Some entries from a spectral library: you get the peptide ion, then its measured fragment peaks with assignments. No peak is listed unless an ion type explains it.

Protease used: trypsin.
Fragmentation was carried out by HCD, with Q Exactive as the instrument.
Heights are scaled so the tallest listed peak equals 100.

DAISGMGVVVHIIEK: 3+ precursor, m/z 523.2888
102.0552	5	Imm-E
104.0534	65	Imm-M
110.0717	11	Imm-H
129.1024	25	y1-H2O
130.0868	18	y1-NH3
147.1131	28	y1
157.0977	6	internal GV
159.0768	100	a2
161.0744	12	internal GM-CO
173.1289	18	internal IS-CO
187.0716	86	b2
189.0689	15	internal GM
201.1235	27	internal IS
237.1355	6	internal VH
246.0913	12	internal GMG
251.1507	6	internal HI
256.1643	5	internal GVV
258.1465	28	y2-H2O
276.1565	21	y2
288.1390	6	internal MGV
300.1559	16	b3
333.1228	28	internal SGMG
336.2030	7	internal VVH
345.1620	6	internal GMGV
350.2195	14	internal VHI
389.2415	20	y3
419.2648	7	y7++
449.2870	16	internal VVHI
468.8008	5	y8++
497.3122	23	y9++
502.3257	18	y4
562.8286	17	y10++
591.3420	20	y11++
634.8549	43	y12++
639.3830	45	y5
738.4531	56	y6
837.5202	89	y7
936.5804	12	y8
993.6037	66	y9
1181.6713	5	y11
Chance of being right: 99%

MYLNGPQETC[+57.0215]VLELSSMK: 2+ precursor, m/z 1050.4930
104.0533	8	Imm-M
129.1026	11	y1-H2O
130.0866	8	y1-NH3
136.0760	25	Imm-Y
147.1133	19	y1
226.1183	11	internal PQ
228.1343	7	internal LN
249.1598	11	internal YL-CO
267.1166	90	a2
277.1552	6	internal YL
278.1513	10	y2
295.1115	100	b2
365.1853	19	y3
391.1977	7	internal YLN
408.1979	22	b3
452.2171	52	y4
522.2413	6	b4
565.3046	36	y5
579.2651	7	b5
694.3432	39	y6
752.3674	7	y13-H2O++
752.8593	7	y13-NH3++
761.3703	40	y13++
780.8763	6	y14-H2O++
789.8824	11	y14++
790.3821	17	y14++ isotope
807.4293	41	y7
906.4974	22	y8
1041.9913	7	p-NH3++
1066.5294	31	y9
1167.5774	69	y10
1296.6222	36	y11
1407.6425	12	y12-NH3
1424.6736	13	y12
1521.7313	49	y13
1578.7504	58	y14
1675.7650	7	y15-NH3
1692.7902	30	y15
Chance of being right: 99%